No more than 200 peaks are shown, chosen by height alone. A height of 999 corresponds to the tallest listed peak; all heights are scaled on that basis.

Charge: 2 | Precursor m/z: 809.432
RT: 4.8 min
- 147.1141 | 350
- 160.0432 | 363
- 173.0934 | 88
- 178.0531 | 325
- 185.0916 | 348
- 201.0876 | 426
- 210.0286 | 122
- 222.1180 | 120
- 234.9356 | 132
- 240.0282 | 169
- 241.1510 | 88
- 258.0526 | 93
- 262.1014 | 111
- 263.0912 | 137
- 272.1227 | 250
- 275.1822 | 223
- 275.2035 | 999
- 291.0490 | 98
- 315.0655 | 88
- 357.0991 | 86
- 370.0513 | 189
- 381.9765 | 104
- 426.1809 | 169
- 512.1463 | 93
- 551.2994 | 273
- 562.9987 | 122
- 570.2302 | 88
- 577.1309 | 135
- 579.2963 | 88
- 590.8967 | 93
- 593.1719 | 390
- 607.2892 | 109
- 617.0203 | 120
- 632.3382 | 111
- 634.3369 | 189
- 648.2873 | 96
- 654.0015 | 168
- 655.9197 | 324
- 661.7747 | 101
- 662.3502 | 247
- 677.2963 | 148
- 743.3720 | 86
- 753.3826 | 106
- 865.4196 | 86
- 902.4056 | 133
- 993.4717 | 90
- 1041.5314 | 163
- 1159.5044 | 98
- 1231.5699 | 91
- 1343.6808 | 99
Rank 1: EAAGIHTTTFNSIKK
Probability correct: 90%
PTMs: none
Chemical formula: C71H116N20O23
Calculated monoisotopic mass: 1616.8522 Da
Intensity explained: 30%
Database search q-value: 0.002
Protein: Actin-1 (ACT1, Q8I4X0)
Location: 271-285
Organism: Plasmodium falciparum
Observed mass: 1616.849 Da
Fragment matches: 147.1141 -> y1, 173.0934 -> a2, 201.0876 -> b2, 272.1227 -> b3, 275.2035 -> y2, 551.2994 -> a6, 579.2963 -> b6, 607.2892 -> b12-NH3(2+), 1343.6808 -> b13

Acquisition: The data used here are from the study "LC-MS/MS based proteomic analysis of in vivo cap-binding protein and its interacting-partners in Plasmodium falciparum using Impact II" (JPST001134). Taxon: Plasmodium falciparum 3D7. Digested with trypsin. What were the spectra measured on? impact II.